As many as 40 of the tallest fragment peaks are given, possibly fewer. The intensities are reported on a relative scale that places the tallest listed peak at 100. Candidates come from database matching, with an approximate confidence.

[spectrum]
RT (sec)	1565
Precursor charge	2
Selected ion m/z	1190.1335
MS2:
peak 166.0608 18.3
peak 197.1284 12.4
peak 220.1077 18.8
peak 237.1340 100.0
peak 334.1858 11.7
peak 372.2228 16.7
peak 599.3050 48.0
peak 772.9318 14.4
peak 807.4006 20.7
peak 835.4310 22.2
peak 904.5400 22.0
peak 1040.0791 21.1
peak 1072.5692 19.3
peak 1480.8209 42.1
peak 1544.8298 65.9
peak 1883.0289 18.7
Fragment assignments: 372.2228 is y3+ +PQK; 1544.8298 is y14+; 237.1340 is b2+ +VH; 334.1858 is b3+ +P; 835.4310 is b8+; 197.1284 is internal-PV; 599.3050 is internal-PVSLSD
What it could be:
1. VHPVSLSDPTVAAHPRPM(ox)VPQK (low, 60%)

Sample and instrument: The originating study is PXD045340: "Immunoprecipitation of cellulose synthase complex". Taxonomy: Arabidopsis thaliana. Sample conditions: material: seedlings; genotype: expressing LTi6b-GFP; treatment: control bait LTi6b-GFP; time: 10 days old; extract: GFP-Trap immunoprecipitation, on-bead trypsin digest. Digestion: trypsin. How were the spectra acquired? On Q Exactive, using HCD.